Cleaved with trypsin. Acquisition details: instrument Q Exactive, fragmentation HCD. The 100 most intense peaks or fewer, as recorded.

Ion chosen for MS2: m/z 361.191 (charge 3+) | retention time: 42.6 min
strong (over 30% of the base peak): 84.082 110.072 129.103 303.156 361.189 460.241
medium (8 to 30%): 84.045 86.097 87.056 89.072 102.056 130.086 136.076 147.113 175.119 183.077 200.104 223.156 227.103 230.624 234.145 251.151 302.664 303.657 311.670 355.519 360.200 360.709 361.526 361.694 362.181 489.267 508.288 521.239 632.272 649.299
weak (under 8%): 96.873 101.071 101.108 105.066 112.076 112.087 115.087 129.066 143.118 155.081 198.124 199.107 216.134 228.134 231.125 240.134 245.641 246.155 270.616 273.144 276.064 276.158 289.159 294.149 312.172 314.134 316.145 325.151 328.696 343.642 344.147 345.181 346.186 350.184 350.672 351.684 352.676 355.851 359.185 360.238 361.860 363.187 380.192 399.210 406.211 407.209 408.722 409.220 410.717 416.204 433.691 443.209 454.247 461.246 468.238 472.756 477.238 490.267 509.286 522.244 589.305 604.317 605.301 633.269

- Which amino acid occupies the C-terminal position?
  Lysine (K).

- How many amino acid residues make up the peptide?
  Its length is 9 residues.

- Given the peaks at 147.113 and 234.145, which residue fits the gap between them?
  Gap 87.032: serine (S), residue mass 87.032.

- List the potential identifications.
  HLEKNPESK - 0.90

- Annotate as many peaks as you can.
  y1: 147.113
y2: 234.145
y4: 460.241
y4^2: 230.624
y8^2: 472.756
b2: 251.151
b3: 380.192
b4: 508.288
b5^2: 311.670
b8^2: 468.238
y1-H2O: 129.103
y1-NH3: 130.086
y2-H2O: 216.134
y3-H2O: 345.181
y7-H2O^2: 407.209
b4-H2O^2: 245.641
b5-H2O: 604.317
b5-NH3: 605.301
b5-H2O^2: 302.664
b5-NH3^2: 303.156
b6-NH3^2: 351.684
b7-NH3^2: 416.204
a2: 223.156
parent-NH3^3: 355.519
internal PE-CO: 199.107
internal PE: 227.103
internal PES: 314.134
imm. E-H2O: 84.045
imm. K-NH3: 84.082
imm. L/I: 86.097
imm. N: 87.056
imm. K: 101.108
imm. E: 102.056
imm. H: 110.072
y4^2 isotope: 231.125
b5-NH3^2 isotope: 303.657
b5^2 isotope: 312.172
parent-NH3^3 isotope: 355.851
y4 isotope: 461.246

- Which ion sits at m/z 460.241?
  The ion at m/z 460.241 is y4, corresponding to the last 4 residues (PESK), charge 1+.

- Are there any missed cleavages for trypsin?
  The enzyme failed to cut after K4, giving a count of 1.

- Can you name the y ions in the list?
  y1, y2, y4 and y8.